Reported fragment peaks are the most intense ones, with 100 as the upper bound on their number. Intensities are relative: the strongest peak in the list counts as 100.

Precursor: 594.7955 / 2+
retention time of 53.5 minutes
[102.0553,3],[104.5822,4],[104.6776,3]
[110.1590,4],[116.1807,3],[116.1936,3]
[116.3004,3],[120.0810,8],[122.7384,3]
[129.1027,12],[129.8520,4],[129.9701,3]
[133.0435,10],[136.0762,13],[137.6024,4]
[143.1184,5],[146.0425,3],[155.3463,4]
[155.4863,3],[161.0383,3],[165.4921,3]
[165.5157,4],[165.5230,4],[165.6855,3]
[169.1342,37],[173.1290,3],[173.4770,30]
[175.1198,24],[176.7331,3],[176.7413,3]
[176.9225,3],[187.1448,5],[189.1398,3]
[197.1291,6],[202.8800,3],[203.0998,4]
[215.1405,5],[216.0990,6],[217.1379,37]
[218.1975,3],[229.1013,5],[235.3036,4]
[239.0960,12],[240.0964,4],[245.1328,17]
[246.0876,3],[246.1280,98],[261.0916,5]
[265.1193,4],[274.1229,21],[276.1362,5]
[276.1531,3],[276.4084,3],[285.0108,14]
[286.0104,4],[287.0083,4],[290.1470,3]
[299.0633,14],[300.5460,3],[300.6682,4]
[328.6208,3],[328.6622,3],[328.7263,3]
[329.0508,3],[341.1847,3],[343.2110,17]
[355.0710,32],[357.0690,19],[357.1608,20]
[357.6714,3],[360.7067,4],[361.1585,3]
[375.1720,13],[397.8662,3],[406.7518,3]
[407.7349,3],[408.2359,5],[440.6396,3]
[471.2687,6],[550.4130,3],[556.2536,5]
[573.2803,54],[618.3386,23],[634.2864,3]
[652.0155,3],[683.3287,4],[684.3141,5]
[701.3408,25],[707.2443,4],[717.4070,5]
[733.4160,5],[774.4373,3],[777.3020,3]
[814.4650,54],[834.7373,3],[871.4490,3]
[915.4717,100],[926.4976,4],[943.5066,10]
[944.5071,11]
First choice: C(cam)ITIQPWDR, probability 99%
Modifications: carbamidomethylation on C1
Formula: C52H81N15O15S
Error: +0.6 ppm
Cleavages seen: 6 of 8
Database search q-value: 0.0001
Protein's organism: Nitratidesulfovibrio vulgaris
Stretches of unproven order: C1-I2, P6-W7
Peak identities:
133.0435 → a(1)
175.1198 → y(1)
246.1280 → a(2)
274.1229 → b(2)
290.1470 → y(2)
357.1608 → b(3)-18
375.1720 → b(3)
556.2536 → y(4)-17
573.2803 → y(4)
683.3287 → y(5)-18
684.3141 → y(5)-17
701.3408 → y(5)
915.4717 → y(7)
Probable co-eluting peptide: LMEPVFQPAR, charge 2, m/z 594.32; its peaks: b(2) 245.1328, y(3) 343.2110, y(4) 471.2687, y(5) 618.3386, y(6) 717.4070, y(7) 814.4650, y(8) 943.5066

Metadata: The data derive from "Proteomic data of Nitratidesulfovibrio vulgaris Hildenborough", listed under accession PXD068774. The specimen is from Nitratidesulfovibrio vulgaris str. Hildenborough. The sample: strain: Hildenborough DSM 644; material: whole cell pellet; treatment: no sulfamethoxazole; dose: 0 µM; medium: hydrogen, acetate, sulfate; time: day 31, late stationary phase; extract: tryptic digest of crude extract. The digesting enzyme was trypsin. Acquisition details: instrument Orbitrap Fusion, fragmentation HCD.